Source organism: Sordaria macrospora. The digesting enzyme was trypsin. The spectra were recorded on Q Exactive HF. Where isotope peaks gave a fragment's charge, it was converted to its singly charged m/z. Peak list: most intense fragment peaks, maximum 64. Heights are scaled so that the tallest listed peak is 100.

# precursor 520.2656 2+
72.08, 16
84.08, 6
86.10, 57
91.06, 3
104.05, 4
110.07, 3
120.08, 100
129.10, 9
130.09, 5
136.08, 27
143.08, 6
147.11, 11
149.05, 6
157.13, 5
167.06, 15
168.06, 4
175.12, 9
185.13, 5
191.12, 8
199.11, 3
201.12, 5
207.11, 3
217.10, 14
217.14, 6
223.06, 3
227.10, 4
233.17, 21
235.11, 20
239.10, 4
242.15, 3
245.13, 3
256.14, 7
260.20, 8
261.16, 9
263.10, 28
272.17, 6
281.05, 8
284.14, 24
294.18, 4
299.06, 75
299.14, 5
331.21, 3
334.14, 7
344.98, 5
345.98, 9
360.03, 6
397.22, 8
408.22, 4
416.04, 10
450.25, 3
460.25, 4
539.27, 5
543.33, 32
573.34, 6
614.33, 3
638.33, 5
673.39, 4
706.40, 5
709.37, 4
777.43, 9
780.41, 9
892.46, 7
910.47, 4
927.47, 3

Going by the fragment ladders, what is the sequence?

Precursor neutral mass is 1038.517 Da (m/z 520.2656, charge state 2+).

Stepping through the y ions from the C-terminus, beginning from water plus a proton (19.018):
y1 147.11: +128.09 = K
y2 260.20: +113.09 = L/I
y4 543.33: +283.13 = a gap consistent with P + W
y6 777.43: +234.10 = a gap consistent with A + Y, or F + S, or H + P
y7 892.46: +115.03 = D
Step from the final y ion to the whole peptide (MH+): 147.06 = F

Take a proton (1.007) as the start and read the b series from the N-terminus:
b2 263.10: +262.09 = a gap consistent with D + F, or M + M
b3 334.14: +71.04 = A

Across the two ladders, b 334.14 to the complement of y 543.33: 163.06 = Y

Together the steps give FDAY[283.13]LK, with each open stretch written as its mass. Each L may be isoleucine.

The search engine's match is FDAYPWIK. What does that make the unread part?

PW weighs 283.132, for the gap of 283.13.
The whole peptide comes to 1038.517 Da, against 1038.517 measured.

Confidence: high
Assignments: {"84.08": "immonium K-NH3", "86.10": "immonium L/I", "120.08": "immonium F", "129.10": "y(1)-H2O", "130.09": "y(1)-NH3", "136.08": "immonium Y", "147.11": "y(1)", "235.11": "a(2)", "256.14": "int PW-CO", "260.20": "y(2)", "263.10": "b(2)", "284.14": "int PW", "334.14": "b(3)", "397.22": "int PWI", "543.33": "y(4)", "777.43": "y(6)", "892.46": "y(7)"}